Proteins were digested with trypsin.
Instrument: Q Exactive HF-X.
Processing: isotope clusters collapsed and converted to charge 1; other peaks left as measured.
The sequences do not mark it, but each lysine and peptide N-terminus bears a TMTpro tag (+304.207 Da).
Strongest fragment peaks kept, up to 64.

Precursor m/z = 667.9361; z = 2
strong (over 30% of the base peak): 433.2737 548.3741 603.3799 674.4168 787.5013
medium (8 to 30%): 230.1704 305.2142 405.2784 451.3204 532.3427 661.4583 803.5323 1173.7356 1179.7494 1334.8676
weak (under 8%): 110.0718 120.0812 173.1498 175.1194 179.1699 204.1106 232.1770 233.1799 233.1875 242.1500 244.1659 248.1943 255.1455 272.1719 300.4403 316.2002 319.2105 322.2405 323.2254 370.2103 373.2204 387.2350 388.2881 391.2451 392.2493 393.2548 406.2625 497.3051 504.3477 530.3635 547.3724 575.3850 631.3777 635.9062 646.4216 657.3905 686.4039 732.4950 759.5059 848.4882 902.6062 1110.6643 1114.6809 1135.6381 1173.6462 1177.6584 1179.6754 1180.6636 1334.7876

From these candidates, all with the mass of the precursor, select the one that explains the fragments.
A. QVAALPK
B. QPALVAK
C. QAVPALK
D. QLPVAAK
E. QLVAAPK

A (QVAALPK). The b and y ion matches total 11 for A, 3 for B, 5 for C, 3 for D and 5 for E.

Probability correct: 99%
Identified fragments:
451.3204,y1
548.3741,y2
661.4583,y3
732.4950,y4
803.5323,y5
902.6062,y6
433.2737,b1
532.3427,b2
603.3799,b3
674.4168,b4
787.5013,b5
530.3635,y2-H2O
657.3905,b4-NH3
405.2784,a1
504.3477,a2
575.3850,a3
646.4216,a4
759.5059,a5
1334.8676,precursor
242.1500,int VAA
305.2142,intact tag